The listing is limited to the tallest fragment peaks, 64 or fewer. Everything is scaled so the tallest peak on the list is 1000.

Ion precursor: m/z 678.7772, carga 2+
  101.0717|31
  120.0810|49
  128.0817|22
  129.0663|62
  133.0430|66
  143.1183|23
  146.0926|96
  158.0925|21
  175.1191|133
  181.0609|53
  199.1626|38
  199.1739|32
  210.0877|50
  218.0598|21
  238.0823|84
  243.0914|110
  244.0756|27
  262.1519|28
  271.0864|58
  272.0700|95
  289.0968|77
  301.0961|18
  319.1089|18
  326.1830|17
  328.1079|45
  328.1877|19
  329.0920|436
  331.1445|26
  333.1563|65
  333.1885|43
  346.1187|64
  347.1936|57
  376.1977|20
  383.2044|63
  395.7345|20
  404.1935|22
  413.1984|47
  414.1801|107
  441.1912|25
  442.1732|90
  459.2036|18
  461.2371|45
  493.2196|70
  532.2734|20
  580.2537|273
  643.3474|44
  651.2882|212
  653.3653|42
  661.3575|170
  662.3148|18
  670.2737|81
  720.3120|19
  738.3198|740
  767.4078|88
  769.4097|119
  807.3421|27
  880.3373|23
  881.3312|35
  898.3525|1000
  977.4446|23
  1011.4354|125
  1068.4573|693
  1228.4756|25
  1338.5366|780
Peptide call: QC[+57.0215]GLC[+57.0215]SASC[+57.0215]ASR - secure, 99%
PTMs: carbamidomethylation on C2, carbamidomethylation on C5 and carbamidomethylation on C9; Monoisotopic mass: 1355.5380 Da; Mass error: +1.3 ppm; Bonds covered: 10 of 11; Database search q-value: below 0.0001; Source protein: Nitrogen fixation protein (FUT82_15470, A0A0B7GZ60); Position in protein: 395-406; Observed mass: 1355.540 Da; Residues the ladder does not order: Q1-C2
Identified fragments:
| m/z | ion |
|---|---|
| 101.0717 | a1 |
| 133.0430 | immonium C(cam) |
| 158.0925 | y1-NH3 |
| 175.1191 | y1 |
| 218.0598 | int. C[+57.0215]G |
| 262.1519 | y2 |
| 271.0864 | b2-H2O |
| 272.0700 | b2-NH3 |
| 289.0968 | b2 |
| 301.0961 | int. C[+57.0215]SA-H2O |
| 319.1089 | int. C[+57.0215]SA |
| 328.1079 | b3-H2O |
| 329.0920 | b3-NH3 |
| 331.1445 | int. C[+57.0215]GL |
| 333.1885 | y3 |
| 346.1187 | b3 |
| 441.1912 | b4-H2O |
| 442.1732 | b4-NH3 |
| 459.2036 | b4 |
| 493.2196 | y4 |
| 580.2537 | y5 |
| 651.2882 | y6 |
| 720.3120 | y7-H2O |
| 738.3198 | y7 |
| 880.3373 | y8-H2O |
| 881.3312 | y8-NH3 |
| 898.3525 | y8 |
| 1011.4354 | y9 |
| 1068.4573 | y10 |

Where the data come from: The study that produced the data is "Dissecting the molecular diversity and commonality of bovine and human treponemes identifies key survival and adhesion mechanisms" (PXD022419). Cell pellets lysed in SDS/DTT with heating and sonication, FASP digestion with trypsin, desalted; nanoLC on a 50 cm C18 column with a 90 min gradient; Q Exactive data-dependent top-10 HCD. Sample details: organism: Treponema phagedenis; material: cell pellet. Digested with trypsin. MS used: Q Exactive.